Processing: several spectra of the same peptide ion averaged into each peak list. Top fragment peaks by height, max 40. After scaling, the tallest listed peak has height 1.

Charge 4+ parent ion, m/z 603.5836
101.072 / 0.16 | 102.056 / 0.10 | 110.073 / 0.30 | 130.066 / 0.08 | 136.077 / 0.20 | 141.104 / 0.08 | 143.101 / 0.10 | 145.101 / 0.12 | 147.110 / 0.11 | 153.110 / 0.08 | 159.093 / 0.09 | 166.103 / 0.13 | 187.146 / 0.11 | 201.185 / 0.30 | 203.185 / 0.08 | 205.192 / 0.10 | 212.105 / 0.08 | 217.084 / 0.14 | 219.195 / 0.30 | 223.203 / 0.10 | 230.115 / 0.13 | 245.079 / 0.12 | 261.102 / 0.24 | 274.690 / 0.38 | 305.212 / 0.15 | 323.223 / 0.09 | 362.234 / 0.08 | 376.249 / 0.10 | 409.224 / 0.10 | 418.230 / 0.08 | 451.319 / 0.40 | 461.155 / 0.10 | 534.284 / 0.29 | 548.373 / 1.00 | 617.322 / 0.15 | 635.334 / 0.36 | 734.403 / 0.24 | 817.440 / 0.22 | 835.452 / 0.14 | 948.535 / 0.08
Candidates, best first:
- [iTRAQ8plex]-GGDTVTLN[Deamidated]ETDLTQIPK[iTRAQ8plex]: firm
Modified residues: an iTRAQ 8-plex tag on the N-terminus, deamidation on N8 and an iTRAQ 8-plex tag on K17 | Formula: C90[13C]14H175N25[15N]2O37 | Calculated monoisotopic mass: 2410.3053 Da | Protein's organism: Escherichia coli | Stretches of unproven order: G2-D3, N8-I15
Matched peaks:
101.072 / 0.16 [Imm-Q] | 102.056 / 0.10 [Imm-E] | 110.073 / 0.30 [unassigned] | 130.066 / 0.08 [unassigned] | 136.077 / 0.20 [unassigned] | 141.104 / 0.08 [unassigned] | 143.101 / 0.10 [unassigned] | 145.101 / 0.12 [unassigned] | 147.110 / 0.11 [unassigned] | 153.110 / 0.08 [unassigned] | 159.093 / 0.09 [unassigned] | 166.103 / 0.13 [unassigned] | 187.146 / 0.11 [unassigned] | 201.185 / 0.30 [unassigned] | 203.185 / 0.08 [unassigned] | 205.192 / 0.10 [unassigned] | 212.105 / 0.08 [internal-TQ-18] | 217.084 / 0.14 [internal-DT] | 219.195 / 0.30 [unassigned] | 223.203 / 0.10 [unassigned] | 230.115 / 0.13 [internal-TQ] | 245.079 / 0.12 [internal-N[Deamidated]E] | 261.102 / 0.24 [unassigned] | 274.690 / 0.38 [y2^2] | 305.212 / 0.15 [cleaved tag] | 323.223 / 0.09 [unassigned] | 362.234 / 0.08 [b1] | 376.249 / 0.10 [unassigned] | 409.224 / 0.10 [unassigned] | 418.230 / 0.08 [unassigned] | 451.319 / 0.40 [y1] | 461.155 / 0.10 [internal-N[Deamidated]ETD] | 534.284 / 0.29 [b3] | 548.373 / 1.00 [y2] | 617.322 / 0.15 [b4-18] | 635.334 / 0.36 [b4] | 734.403 / 0.24 [b5] | 817.440 / 0.22 [b6-18] | 835.452 / 0.14 [b6] | 948.535 / 0.08 [b7]

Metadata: This sample is of Escherichia coli origin. Peptides were fragmented with HCD.